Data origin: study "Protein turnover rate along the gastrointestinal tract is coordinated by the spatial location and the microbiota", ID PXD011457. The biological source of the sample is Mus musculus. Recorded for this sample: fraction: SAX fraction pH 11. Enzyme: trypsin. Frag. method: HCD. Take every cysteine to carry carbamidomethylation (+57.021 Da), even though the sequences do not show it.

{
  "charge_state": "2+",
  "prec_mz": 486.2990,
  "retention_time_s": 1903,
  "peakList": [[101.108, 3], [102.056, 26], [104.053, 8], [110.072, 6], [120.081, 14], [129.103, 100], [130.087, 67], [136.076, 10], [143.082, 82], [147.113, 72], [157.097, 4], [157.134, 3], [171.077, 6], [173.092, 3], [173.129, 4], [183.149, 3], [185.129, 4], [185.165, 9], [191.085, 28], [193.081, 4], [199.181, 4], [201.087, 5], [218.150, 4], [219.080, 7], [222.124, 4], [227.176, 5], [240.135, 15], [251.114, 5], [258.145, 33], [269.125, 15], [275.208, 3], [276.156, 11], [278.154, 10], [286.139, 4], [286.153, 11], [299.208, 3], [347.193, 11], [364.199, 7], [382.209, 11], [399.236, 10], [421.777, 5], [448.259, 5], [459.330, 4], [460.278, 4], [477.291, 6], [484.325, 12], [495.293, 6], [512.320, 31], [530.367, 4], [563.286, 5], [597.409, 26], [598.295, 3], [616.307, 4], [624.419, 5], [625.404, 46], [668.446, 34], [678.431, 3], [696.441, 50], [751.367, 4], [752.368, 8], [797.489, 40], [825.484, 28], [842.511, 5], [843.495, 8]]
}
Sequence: ERLLLAEK (confidence 99%)
Precursor mass error: +2.4 ppm; Intensity explained: 70%; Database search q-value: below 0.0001; From protein: Vacuolar protein-sorting-associated protein 36 (Vps36, Q91XD6); Protein positions: 355-362
Ions assigned:
- 101.108: K immonium
- 102.056: a1
- 129.103: y1-H2O
- 130.087: y1-NH3
- 147.113: y1
- 157.134: int LA-CO
- 173.092: int AE-CO
- 185.129: int LA
- 199.181: int LL-CO
- 201.087: int AE
- 227.176: int LL
- 258.145: y2-H2O
- 269.125: b2-NH3
- 276.156: y2
- 286.153: b2
- 347.193: y3
- 382.209: b3-NH3
- 399.236: b3
- 421.777: y7 2+
- 460.278: y4
- 477.291: parent-H2O 2+
- 484.325: a4
- 495.293: b4-NH3
- 512.320: b4
- 597.409: a5
- 625.404: b5
- 668.446: a6
- 678.431: b6-H2O
- 696.441: b6
- 797.489: a7
- 825.484: b7